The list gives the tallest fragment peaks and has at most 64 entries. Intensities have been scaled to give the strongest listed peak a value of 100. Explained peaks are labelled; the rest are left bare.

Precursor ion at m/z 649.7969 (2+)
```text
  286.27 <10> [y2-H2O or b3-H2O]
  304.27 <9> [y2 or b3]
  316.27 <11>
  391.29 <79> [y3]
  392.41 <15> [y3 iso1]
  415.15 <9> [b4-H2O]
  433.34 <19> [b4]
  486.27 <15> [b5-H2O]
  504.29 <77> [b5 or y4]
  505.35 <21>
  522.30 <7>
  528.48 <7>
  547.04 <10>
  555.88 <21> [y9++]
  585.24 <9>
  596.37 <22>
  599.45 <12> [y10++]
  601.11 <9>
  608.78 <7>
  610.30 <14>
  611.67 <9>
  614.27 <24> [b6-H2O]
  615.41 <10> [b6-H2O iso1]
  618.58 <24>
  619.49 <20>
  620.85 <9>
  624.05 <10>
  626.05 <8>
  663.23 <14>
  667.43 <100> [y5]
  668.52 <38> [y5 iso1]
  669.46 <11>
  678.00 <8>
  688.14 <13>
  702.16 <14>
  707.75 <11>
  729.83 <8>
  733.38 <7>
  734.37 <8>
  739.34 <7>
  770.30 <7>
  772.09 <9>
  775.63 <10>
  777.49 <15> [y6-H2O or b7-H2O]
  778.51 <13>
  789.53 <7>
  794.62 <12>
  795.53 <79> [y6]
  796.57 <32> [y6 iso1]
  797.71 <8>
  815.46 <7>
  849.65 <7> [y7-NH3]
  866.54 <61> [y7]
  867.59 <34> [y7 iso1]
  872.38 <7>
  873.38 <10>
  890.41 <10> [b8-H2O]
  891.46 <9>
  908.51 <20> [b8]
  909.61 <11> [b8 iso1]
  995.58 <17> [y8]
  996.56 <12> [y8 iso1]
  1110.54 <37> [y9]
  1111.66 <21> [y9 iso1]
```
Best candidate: TSDEAQYLSER [0.99]
Elemental formula: C53H83N15O23; Monoisotopic mass: 1297.5786 Da; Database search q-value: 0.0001; Protein: Adenylate kinase 9 (AK9, A0A8V0YPK2); Taxon: Gallus gallus; Neutral mass: 1297.579 Da; Order not fixed by the main ion series: Y7-L8, S9-R11

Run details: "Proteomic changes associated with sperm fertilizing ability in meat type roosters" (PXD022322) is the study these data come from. The origin of the sample is Gallus gallus. Conditions of this sample: material: spermatozoa. The digest was prepared with trypsin. Analysis was carried out on LTQ Orbitrap Velos. Fragment tolerance: 0.5 m/z.